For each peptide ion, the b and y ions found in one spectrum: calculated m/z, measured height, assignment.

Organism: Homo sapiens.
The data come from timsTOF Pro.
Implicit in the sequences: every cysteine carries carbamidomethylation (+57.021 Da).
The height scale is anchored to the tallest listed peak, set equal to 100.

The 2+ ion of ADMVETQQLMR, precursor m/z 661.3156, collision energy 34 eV
  306.1594 (32) = y2
  318.1118 (52) = b3
  417.1802 (59) = b4
  419.2435 (40) = y3
  546.2228 (29) = b5
  547.3021 (46) = y4
  647.2705 (38) = b6
  675.3607 (100) = y5
  776.4083 (22) = y6
  905.4509 (56) = y7
  1004.5193 (23) = y8
  1016.4717 (22) = b9
  1135.5598 (23) = y9

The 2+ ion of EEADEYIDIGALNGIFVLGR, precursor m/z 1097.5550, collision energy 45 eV
  330.1296 (54) = b3
  444.2929 (69) = y4
  574.1991 (62) = b5
  591.3613 (42) = y5
  704.4454 (56) = y6
  737.2625 (100) = b6
  761.4669 (69) = y7
  850.3465 (39) = b7
  875.5098 (56) = y8
  965.3735 (98) = b8
  988.5938 (81) = y9
  1059.6310 (42) = y10
  1078.4575 (7) = b9
  1116.6525 (44) = y11
  1135.4790 (28) = b10
  1206.5161 (49) = b11
  1229.7365 (76) = y12
  1319.6001 (50) = b12
  1344.7634 (45) = y13

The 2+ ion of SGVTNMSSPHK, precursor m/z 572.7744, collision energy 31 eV
  381.2245 (24) = y3
  555.2885 (75) = y5
  590.2603 (100) = b6
  686.3290 (56) = y6
  901.4196 (14) = y8

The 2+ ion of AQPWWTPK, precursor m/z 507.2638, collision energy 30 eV
  244.1656 (72) = y2
  345.2133 (75) = y3
  531.2925 (75) = y4
  717.3719 (63) = y5
  814.4246 (100) = y6

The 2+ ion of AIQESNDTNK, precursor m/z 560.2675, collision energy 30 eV
  313.1870 (30) = b3
  362.2034 (58) = y3
  591.2733 (65) = y5
  678.3053 (100) = y6
  807.3479 (72) = y7
  935.4065 (70) = y8

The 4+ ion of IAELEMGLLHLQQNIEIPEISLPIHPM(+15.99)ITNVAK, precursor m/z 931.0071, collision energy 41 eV
  314.1711 (45) = b3
  431.2613 (43) = y4
  445.2442 (43) = y8++
  556.2977 (39) = b5
  618.8421 (55) = y11++
  674.8683 (50) = b12++
  675.3841 (35) = y12++
  687.3382 (34) = b6
  738.8976 (31) = b13++
  795.9191 (32) = b14++
  839.9634 (22) = y15++
  852.4611 (35) = b15++
  857.4437 (19) = b8
  888.4899 (100) = y16++
  889.4811 (45) = y8
  916.9824 (39) = b16++
  945.0319 (32) = y17++
  970.5278 (29) = b9
  1009.5532 (46) = y18++
  1026.5400 (31) = y9
  1066.0952 (37) = y19++
  1236.6769 (40) = y11
  1476.7880 (22) = b13

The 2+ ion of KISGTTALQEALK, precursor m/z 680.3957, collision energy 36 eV
  588.3351 (67) = y5
  659.3723 (87) = b7
  772.4564 (99) = y7
  974.5517 (87) = y9
  1031.5731 (72) = y10
  1118.6052 (100) = y11

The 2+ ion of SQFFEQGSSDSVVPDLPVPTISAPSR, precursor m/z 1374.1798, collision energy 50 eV
  517.2729 (68) = y5
  630.3569 (66) = y6
  828.4574 (75) = y8
  998.4214 (70) = b9
  1024.5786 (100) = y10
  1113.4484 (35) = b10
  1137.6626 (30) = y11
  1299.5488 (9) = b12
  1349.7423 (55) = y13
  1398.6172 (33) = b13
  1448.8108 (25) = y14

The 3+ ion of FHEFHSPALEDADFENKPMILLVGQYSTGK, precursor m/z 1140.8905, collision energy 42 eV
  414.1772 (100) = b3
  561.2456 (58) = b4
  698.3045 (52) = b5
  740.3574 (32) = y7
  785.3365 (77) = b6
  953.4265 (87) = b8
  1065.5939 (43) = y10
  1406.7712 (35) = y13

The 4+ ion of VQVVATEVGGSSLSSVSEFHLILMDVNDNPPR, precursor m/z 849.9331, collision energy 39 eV
  327.2027 (21) = b3
  369.2245 (48) = y3
  426.2711 (17) = b4
  483.2674 (39) = y4
  497.3082 (100) = b5
  598.2944 (31) = y5
  598.3559 (30) = b6
  712.3373 (63) = y6
  727.3985 (48) = b7
  811.4057 (57) = y7
  826.4669 (51) = b8
  883.4883 (39) = b9
  905.4512 (35) = y15++
  926.4326 (20) = y8
  940.5098 (20) = b10
  948.9673 (35) = y16++
  998.5015 (69) = y17++
  1042.0175 (45) = y18++
  1057.4731 (29) = y9
  1085.5334 (57) = y19++
  1142.0756 (39) = y20++
  1170.5571 (41) = y10
  1185.5916 (46) = y21++
  1283.6412 (50) = y11
  1286.1290 (74) = y24++
  1396.7253 (31) = y12

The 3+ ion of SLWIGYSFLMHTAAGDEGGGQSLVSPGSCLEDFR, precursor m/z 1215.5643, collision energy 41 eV
  322.1874 (57) = y2
  387.2027 (52) = b3
  500.2867 (62) = b4
  540.7426 (69) = y9++
  566.2569 (40) = y4
  668.3314 (26) = b11++
  679.3409 (19) = y5
  720.3715 (21) = b6
  754.3738 (32) = b13++
  926.4036 (58) = y7
  947.9336 (38) = y18++
  968.9485 (100) = b18++
  997.4593 (40) = b19++
  1067.5560 (27) = b9
  1080.4779 (37) = y9
  1133.5153 (43) = b22++
  1167.5099 (33) = y10
  1190.0574 (23) = b23++
  1198.5966 (37) = b10
  1224.0482 (42) = y24++
  1239.5916 (83) = b24++
  1266.5784 (19) = y11
  1283.1075 (28) = b25++
  1346.1105 (7) = y26++
  1360.1447 (29) = b27++
  1379.6624 (14) = y12
  1403.6606 (46) = b28++
  1507.7402 (23) = b13
  1573.2031 (57) = y30++
  1604.7394 (12) = b31++

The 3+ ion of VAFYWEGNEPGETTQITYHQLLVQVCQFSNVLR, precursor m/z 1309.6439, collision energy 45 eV
  288.2030 (100) = y2
  588.3464 (38) = y5
  667.3239 (49) = b5
  735.4148 (55) = y6
  796.3665 (55) = b6
  920.9962 (73) = y15++
  1053.0516 (64) = y17++
  1096.4734 (79) = b9
  1289.6161 (64) = b22++
  1339.1503 (73) = b23++
  1416.2291 (95) = y24++
  1480.7504 (28) = y25++

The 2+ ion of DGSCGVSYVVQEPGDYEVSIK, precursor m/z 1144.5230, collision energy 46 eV
  347.2289 (100) = y3
  446.2973 (43) = y4
  575.3399 (70) = y5
  576.2083 (51) = b6
  663.2403 (98) = b7
  738.4033 (61) = y6
  826.3036 (48) = b8
  910.4517 (46) = y8
  925.3720 (59) = b9
  1007.5044 (51) = y9
  1024.4404 (24) = b10
  1136.5470 (48) = y10
  1152.4990 (35) = b11
  1264.6056 (28) = y11
  1281.5416 (98) = b12
  1363.6740 (92) = y12
  1462.7424 (57) = y13
  1625.8058 (53) = y14